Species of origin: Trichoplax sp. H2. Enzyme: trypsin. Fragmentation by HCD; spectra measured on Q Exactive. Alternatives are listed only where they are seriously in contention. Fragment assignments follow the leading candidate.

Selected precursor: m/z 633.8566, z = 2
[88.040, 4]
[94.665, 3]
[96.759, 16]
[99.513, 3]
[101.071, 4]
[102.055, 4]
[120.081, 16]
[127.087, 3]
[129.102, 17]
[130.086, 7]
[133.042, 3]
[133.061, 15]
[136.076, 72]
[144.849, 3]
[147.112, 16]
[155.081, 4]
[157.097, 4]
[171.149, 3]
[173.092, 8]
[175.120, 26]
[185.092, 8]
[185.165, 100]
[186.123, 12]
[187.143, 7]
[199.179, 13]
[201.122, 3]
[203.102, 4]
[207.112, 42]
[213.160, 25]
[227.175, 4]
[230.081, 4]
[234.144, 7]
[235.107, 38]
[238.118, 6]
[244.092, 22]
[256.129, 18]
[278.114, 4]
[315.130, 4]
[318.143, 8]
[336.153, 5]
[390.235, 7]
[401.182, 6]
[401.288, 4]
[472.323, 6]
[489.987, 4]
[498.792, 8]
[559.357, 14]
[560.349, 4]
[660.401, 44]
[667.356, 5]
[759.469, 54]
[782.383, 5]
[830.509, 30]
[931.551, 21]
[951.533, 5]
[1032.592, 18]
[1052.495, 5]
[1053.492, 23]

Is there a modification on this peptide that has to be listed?
No modification to report.

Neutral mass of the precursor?
1265.699 Da, which is the difference m/z − 1.00728 multiplied by 2.

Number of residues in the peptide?
12 residues in total.

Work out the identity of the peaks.
| m/z | ion |
|---|---|
| 136.076 | immonium Y |
| 155.081 | internal AT-H2O |
| 173.092 | internal AT |
| 175.120 | y1 |
| 185.092 | internal TT-H2O |
| 199.179 | internal IL-CO |
| 201.122 | internal VT |
| 203.102 | internal TT |
| 207.112 | a2 |
| 227.175 | internal IL |
| 235.107 | b2 |
| 318.143 | b3-H2O |
| 336.153 | b3 |
| 401.288 | y3 |
| 472.323 | y4 |
| 559.357 | y5 |
| 660.401 | y6 |
| 759.469 | y7 |
| 830.509 | y8 |
| 931.551 | y9 |
| 1032.592 | y10 |

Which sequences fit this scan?
#1 YATTAVTSAILR | 99%

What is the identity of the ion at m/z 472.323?
For m/z 472.323, the assignment is y4: the last 4 residues (AILR), charge 1+.

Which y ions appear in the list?
y1, y3, y4, y5, y6, y7, y8, y9 and y10.